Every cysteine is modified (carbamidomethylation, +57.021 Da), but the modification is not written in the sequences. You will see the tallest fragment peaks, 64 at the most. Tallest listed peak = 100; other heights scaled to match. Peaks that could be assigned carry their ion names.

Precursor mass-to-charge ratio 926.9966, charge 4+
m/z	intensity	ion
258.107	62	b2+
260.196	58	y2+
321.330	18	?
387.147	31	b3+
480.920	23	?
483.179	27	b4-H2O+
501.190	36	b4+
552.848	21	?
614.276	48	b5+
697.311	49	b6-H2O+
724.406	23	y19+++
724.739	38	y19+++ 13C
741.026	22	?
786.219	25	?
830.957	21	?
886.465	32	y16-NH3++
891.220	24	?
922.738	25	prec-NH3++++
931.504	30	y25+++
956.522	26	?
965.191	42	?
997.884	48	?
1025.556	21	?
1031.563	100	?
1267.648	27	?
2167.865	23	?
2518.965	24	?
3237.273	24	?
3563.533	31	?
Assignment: [Acetyl]-SQENLTVVLHAQGDLRLENRPVPEPGPDEVLLK
How sure: low, 60%
Measured neutral mass: 3703.957 Da

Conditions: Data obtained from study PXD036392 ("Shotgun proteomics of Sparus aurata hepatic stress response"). The sample was prepared from Sparus aurata. The sample: material: liver; trial: overcrowding; time: 54 days. The proteins were cleaved with trypsin. Measurements were performed with Q Exactive as the instrument.